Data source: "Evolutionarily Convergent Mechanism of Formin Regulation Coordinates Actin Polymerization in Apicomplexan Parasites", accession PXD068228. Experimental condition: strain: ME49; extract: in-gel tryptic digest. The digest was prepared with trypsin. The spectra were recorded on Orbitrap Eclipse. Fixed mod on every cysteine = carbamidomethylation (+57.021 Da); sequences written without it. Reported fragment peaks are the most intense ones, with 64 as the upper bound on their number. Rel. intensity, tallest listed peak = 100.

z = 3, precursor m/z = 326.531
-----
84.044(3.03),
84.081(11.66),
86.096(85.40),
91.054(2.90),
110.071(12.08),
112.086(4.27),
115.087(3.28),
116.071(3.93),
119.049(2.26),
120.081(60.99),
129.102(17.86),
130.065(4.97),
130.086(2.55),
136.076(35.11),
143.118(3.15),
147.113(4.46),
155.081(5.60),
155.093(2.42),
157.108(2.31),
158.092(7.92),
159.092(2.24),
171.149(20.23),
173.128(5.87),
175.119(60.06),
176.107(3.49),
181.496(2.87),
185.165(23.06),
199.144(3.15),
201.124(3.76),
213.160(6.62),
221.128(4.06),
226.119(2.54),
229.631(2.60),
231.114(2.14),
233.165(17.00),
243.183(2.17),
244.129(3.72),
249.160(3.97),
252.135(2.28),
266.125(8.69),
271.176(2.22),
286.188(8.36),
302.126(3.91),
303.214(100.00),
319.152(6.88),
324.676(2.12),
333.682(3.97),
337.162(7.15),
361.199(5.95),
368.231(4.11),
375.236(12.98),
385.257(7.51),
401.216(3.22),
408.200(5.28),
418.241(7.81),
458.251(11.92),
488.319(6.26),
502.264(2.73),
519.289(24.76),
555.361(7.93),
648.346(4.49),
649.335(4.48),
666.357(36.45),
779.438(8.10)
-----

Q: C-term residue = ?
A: R = arginine.

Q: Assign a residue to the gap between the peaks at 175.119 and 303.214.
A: For a gap of 128.095, the match is lysine (K), with residue mass 128.095.

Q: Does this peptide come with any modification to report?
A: None to report.

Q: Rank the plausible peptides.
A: VVLFTDKR
How sure: very strong, 99%

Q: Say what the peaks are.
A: imm(K-NH3) (84.081) | imm(L/I) (86.096) | imm(R-NH3) (112.086) | imm(F) (120.081) | y_1-H2O (157.108) | y_1-NH3 (158.092) | a_2 (171.149) | y_1 (175.119) | VL-CO internal (185.165) | b_2 (199.144) | VL internal (213.160) | DK internal (244.129) | y_2-NH3 (286.188) | y_2 (303.214) | y_5-H2O^2 (324.676) | y_5^2 (333.682) | y_3-NH3 (401.216) | y_3 (418.241) | y_4-NH3 (502.264) | y_4 (519.289) | y_5-H2O (648.346) | y_5-NH3 (649.335) | y_5 (666.357) | y_6 (779.438)

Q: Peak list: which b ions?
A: b2.

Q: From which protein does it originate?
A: Thioredoxin domain-containing protein (TGME49_204480, S8F2N8), residues 404 to 411.

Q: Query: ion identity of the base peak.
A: m/z 303.214, ion y_2, the last 2 residues (KR), charge 1+.

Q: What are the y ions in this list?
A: y1, y2, y3, y4, y5 and y6.